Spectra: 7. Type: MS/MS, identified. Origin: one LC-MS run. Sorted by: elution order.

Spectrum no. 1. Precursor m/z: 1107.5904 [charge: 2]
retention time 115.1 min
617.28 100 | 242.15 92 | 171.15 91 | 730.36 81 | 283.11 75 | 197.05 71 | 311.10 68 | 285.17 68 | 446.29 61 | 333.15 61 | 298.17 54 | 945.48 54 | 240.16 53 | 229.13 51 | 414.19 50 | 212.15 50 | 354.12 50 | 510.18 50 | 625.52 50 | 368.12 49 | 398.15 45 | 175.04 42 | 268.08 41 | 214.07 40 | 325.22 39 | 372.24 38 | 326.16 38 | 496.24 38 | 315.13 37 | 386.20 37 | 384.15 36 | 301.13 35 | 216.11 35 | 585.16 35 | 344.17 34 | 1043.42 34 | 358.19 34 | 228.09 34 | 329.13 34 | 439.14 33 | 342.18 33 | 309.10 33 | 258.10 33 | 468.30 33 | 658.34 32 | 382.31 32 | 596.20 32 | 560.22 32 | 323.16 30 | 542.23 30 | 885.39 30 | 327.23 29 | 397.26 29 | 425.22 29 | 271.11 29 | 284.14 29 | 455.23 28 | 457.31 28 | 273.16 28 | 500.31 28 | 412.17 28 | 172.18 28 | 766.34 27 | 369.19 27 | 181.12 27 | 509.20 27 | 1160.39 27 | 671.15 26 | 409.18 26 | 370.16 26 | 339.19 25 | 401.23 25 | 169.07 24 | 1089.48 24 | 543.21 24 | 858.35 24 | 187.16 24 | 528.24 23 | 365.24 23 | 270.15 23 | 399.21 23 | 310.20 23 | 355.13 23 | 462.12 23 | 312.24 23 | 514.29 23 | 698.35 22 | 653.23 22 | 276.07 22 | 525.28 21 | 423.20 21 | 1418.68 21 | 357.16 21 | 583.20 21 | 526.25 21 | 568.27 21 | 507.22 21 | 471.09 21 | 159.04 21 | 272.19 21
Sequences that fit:
1. VAAASAGGIVGSLSQSQLGNLGEK (98%)
Cleavages seen: 14 of 23; Residues whose order the peaks leave open: V1-A2, A4-A6, V10-Q15, E23-K24
Assignments:
b2	171.15
a3	214.07
b3	242.15
y2	276.07
y3	333.15
a5	372.24
y4	446.29
b6	471.09
a7	500.31
b7	528.24
y5	560.22
b8	585.16
y6	617.28
b9	698.35
y7	730.36
y8	858.35
y9	945.48

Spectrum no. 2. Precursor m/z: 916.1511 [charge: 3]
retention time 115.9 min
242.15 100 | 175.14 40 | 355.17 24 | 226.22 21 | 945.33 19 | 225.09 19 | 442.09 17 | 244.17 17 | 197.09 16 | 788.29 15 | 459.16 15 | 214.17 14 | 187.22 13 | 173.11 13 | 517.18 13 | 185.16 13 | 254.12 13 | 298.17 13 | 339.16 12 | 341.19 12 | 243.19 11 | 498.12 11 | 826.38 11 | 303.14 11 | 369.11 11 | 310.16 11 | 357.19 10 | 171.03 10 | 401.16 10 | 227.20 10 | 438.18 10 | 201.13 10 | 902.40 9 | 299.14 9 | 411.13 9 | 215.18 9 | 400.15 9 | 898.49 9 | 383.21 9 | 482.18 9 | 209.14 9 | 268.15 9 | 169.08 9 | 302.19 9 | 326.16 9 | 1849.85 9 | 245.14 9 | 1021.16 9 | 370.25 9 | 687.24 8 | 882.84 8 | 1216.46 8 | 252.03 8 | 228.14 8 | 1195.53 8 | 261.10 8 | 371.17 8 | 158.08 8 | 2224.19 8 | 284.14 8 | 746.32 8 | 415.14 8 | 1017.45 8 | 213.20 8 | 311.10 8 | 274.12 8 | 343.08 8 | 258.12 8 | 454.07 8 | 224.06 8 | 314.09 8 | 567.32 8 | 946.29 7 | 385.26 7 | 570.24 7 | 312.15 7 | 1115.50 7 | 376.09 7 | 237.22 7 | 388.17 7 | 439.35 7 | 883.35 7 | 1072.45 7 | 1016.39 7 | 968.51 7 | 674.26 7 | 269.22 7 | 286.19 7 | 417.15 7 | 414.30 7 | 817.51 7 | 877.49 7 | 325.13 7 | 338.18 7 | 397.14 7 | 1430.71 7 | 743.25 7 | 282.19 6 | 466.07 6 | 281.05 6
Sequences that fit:
1. LQLVDKIGDESTTITVAPFGSDQRR (90%)
Cleavages seen: 5 of 24; Residues whose order the peaks leave open: L1-Q2, V4-D9, E10-D22, Q23-R24
Assignments:
y1-17	158.08
y1	175.14
a2	214.17
b2-18	224.06
b2-17	225.09
b2	242.15
y2-17	314.09
b3-17	338.18
b3	355.17
y3	459.16
y14^3+ or y9^2+	517.18
y16^2+	882.84
y8-17	945.33
y8-17 isotope	946.29
y10-17	1115.50
y13-17	1430.71

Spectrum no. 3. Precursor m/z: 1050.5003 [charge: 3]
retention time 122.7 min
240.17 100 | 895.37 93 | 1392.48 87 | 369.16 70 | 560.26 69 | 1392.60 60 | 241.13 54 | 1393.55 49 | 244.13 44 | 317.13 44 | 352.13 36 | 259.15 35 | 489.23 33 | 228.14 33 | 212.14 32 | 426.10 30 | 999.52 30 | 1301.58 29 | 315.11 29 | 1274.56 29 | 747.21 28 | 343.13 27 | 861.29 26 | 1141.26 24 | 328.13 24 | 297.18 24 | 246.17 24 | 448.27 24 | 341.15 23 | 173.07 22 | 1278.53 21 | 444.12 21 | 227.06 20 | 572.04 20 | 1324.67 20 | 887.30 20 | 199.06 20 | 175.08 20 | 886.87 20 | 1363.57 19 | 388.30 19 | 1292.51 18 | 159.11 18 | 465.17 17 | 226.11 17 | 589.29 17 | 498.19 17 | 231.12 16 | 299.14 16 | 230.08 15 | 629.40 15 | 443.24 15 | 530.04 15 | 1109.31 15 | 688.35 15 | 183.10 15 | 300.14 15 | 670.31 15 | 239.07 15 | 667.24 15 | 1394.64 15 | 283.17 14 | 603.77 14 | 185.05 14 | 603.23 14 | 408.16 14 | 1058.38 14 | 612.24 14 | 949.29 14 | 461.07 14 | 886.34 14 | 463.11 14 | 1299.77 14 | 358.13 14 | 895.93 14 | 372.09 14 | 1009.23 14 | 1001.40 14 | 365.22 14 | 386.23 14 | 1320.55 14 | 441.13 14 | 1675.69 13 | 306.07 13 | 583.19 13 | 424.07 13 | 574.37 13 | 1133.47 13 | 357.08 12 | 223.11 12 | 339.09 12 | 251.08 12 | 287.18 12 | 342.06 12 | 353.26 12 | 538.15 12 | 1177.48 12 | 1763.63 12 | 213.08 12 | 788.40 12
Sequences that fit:
1. [Gln->pyro-Glu]-QQEEPEHFRLDYFSVQSGSNDIATAAVK (99%)
Cleavages seen: 13 of 27; Residues whose order the peaks leave open: Q1-Q2, P5-H7, F8-D11, Y12-S14, V15-Q16, S17-N20, D21-I22, V27-K28
Assignments:
y3^2+	159.11
a2	212.14
y2-18	228.14
b2	240.17
y2	246.17
y3-18	299.14
y3	317.13
a3	341.15
b3-17	352.13
b3-17 isotope	353.26
b3	369.16
y4	388.30
y5	489.23
b4	498.19
y6	560.26
y8	788.40
b7	861.29
b14-18^2+	886.34
b14^2+	895.37
b16^2+	1009.23
y12	1133.47
b11	1392.48

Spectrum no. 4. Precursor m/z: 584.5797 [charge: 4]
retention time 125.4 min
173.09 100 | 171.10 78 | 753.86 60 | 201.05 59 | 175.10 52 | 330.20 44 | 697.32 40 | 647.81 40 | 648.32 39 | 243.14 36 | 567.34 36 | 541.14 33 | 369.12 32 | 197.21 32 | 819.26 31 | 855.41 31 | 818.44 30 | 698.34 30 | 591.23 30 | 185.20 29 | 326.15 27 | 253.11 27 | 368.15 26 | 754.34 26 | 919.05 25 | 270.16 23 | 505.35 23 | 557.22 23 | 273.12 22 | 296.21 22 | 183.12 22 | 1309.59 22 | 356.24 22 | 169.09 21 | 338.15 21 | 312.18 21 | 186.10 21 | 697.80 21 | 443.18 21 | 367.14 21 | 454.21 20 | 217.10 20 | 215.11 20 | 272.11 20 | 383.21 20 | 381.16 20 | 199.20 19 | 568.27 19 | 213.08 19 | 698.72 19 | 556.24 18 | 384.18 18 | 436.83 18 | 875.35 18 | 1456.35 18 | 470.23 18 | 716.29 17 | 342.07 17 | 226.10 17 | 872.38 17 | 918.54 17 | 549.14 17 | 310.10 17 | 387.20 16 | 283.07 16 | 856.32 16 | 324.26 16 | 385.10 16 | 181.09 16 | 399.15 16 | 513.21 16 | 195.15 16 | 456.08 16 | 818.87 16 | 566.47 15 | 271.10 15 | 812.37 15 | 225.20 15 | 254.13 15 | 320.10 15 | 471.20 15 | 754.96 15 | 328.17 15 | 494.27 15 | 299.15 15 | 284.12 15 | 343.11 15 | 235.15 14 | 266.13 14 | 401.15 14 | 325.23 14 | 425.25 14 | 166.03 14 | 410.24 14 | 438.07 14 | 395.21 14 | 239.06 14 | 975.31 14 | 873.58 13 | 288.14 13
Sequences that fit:
1. AVESLSLELVLTAHPTEITRR (99%)
Cleavages seen: 12 of 20; Residues whose order the peaks leave open: A1-V2, E3-S4, A13-H14, P15-R20
Assignments:
b2	171.10
y1	175.10
a3	272.11
b4-18	369.12
b4	387.20
y9^2+	541.14
y10^2+	591.23
y11^2+	647.81
y12^2+	697.32
y13^2+	753.86
y14^2+	818.44
y7	872.38
y15^2+	875.35
y16^2+	918.54
y17^2+	975.31

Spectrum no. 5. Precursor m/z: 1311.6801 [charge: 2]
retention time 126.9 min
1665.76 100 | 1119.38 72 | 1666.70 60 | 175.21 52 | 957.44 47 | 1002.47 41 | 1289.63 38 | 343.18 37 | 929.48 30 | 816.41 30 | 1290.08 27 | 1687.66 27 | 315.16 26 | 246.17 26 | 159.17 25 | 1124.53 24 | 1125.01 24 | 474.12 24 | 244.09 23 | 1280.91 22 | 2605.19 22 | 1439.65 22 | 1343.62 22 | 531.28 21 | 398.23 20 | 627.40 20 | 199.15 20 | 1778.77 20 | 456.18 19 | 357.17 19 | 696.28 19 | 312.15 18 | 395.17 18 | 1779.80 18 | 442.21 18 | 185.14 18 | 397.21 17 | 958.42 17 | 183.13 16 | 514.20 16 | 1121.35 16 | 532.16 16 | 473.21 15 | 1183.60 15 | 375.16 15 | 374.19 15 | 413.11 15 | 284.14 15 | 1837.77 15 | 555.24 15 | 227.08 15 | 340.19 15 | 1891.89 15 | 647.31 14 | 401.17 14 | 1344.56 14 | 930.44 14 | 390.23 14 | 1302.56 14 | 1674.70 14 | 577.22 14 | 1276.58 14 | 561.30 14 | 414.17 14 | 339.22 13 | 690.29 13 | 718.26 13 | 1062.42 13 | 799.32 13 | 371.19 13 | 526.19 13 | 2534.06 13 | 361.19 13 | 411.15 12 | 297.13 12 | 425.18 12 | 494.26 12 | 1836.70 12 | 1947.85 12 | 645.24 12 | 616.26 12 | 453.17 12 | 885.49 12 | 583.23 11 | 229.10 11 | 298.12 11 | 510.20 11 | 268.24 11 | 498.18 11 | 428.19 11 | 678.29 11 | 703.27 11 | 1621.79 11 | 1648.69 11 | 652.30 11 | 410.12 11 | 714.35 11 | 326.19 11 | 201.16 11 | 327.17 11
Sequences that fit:
1. TTGDRLSIIPEYTLNSTLSWQAR (99%)
Cleavages seen: 12 of 22; Residues whose order the peaks leave open: T1-D4, L6-S7, P10-E11, T13-L14, S16-L18, S19-W20, A22-R23
Assignments:
imm W	159.17
y1 or a2	175.21
b2-18	185.14
y2-17	229.10
y2	246.17
b4-18 or y3-17	357.17
y3	374.19
b4	375.16
b5-17	514.20
b5	531.28
a6	616.26
b6-17	627.40
y5	647.31
a7	703.27
b7-17	714.35
a8	816.41
a9	929.48
b9	957.44
b9 isotope	958.42
y9	1062.42
y19^2+	1124.53
b11	1183.60
y11	1276.58
precursor-18^2+	1302.56
y12	1439.65
y14-17	1648.69
y14	1665.76
y14 isotope	1666.70
b15	1674.70
y15	1778.77
y15 isotope	1779.80
y16	1891.89

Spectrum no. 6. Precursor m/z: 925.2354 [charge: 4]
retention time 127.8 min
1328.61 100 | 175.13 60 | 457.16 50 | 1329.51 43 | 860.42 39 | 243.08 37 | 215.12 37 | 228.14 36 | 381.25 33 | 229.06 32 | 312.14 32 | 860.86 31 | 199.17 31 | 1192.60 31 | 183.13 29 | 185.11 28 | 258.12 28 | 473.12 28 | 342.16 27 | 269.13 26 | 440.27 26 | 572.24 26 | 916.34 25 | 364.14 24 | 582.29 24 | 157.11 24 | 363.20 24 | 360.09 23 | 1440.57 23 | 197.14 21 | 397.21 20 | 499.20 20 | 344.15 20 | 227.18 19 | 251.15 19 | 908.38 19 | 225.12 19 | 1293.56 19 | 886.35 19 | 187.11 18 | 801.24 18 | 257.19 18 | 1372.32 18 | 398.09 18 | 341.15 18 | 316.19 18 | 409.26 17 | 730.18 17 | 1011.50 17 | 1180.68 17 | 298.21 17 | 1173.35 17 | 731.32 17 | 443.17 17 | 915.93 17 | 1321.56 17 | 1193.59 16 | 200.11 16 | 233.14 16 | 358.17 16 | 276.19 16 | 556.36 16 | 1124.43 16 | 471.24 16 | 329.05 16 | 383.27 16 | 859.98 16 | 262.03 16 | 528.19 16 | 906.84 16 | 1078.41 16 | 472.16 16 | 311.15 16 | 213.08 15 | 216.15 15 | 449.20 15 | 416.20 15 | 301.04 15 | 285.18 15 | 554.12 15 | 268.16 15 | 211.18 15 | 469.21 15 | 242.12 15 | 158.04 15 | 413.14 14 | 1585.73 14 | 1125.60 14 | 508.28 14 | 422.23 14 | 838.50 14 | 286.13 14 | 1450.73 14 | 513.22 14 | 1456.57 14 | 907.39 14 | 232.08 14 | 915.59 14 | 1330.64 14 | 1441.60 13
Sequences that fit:
1. IEDDIVITETGNENLTASVVKKPEEIEALMVAAR (90%)
Cleavages seen: 9 of 33; Residues whose order the peaks leave open: I1-E2, I5-I7, T8-N14, L15-K22, P23-I26, E27-M30, V31-A33
Assignments:
y1-18	157.11
y1	175.13
a2	215.12
b2-18	225.12
y2-18	228.14
b2	243.08
b3	358.17
y4	416.20
b4	473.12
y8	860.42
y20^2+	1078.41
y12	1328.61
y12 isotope	1329.51
y27^2+	1450.73

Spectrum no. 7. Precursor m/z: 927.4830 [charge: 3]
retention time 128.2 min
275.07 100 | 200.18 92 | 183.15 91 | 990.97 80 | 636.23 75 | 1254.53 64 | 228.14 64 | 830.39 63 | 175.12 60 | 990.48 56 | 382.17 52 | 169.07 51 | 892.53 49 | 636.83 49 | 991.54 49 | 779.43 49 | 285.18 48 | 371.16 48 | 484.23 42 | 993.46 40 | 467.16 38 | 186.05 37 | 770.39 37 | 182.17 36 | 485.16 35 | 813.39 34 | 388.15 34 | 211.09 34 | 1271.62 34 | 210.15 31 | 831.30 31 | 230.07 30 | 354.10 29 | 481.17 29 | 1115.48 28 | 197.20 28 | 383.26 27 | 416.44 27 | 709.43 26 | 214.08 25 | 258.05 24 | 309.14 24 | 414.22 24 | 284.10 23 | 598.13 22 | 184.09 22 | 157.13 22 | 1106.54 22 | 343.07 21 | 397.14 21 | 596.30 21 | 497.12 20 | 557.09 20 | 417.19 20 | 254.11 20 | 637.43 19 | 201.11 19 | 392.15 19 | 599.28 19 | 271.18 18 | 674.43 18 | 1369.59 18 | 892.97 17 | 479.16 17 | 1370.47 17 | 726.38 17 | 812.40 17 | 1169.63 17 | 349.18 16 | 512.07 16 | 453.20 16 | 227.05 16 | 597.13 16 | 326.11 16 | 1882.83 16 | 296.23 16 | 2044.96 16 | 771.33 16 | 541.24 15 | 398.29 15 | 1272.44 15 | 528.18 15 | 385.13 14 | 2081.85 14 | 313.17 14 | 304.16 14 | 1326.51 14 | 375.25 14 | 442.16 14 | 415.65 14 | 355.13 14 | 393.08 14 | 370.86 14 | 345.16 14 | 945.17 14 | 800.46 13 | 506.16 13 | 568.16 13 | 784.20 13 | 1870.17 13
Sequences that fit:
1. QVC[Carbamidomethyl]NLADPVGQVIDGGVLDSGLRLER (90%)
Cleavages seen: 10 of 25; Residues whose order the peaks leave open: N4-D7, P8-V9, G10-D14, G15-D19, S20-R23
Assignments:
y1-18	157.13
y1	175.12
a2	200.18
b2-18	210.15
b2-17	211.09
b2	228.14
y2	304.16
b3-17	371.16
b3	388.15
y7^2+	415.65
y3	417.19
b4-18	484.23
y6-17	726.38
b15^2+ or b7-17	784.20
b16^2+ or y7-18	812.40
y7	830.39
y7 isotope	831.30
y17^2+	892.53
y19^2+	990.97
y12	1271.62
y12 isotope	1272.44
y25^2+	1326.51

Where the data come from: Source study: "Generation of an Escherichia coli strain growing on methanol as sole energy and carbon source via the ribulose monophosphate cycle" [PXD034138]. The sample is from Escherichia coli. The study compares the proteome of an ancestral methanol-dependent Escherichia coli strain (BW25113 ΔfrmA ΔtpiA expressing mdh, hps and phi) grown on methanol plus pyruvate with that of an evolved synthetic methylotroph grown on methanol alone. Five biological replicate cultures per strain were harvested at mid-exponential phase and analysed by label-free proteomics. Sample details: material: cells. Digestion: trypsin. Instrument | Orbitrap Fusion Lumos. Fragment tolerance: 0.5 m/z.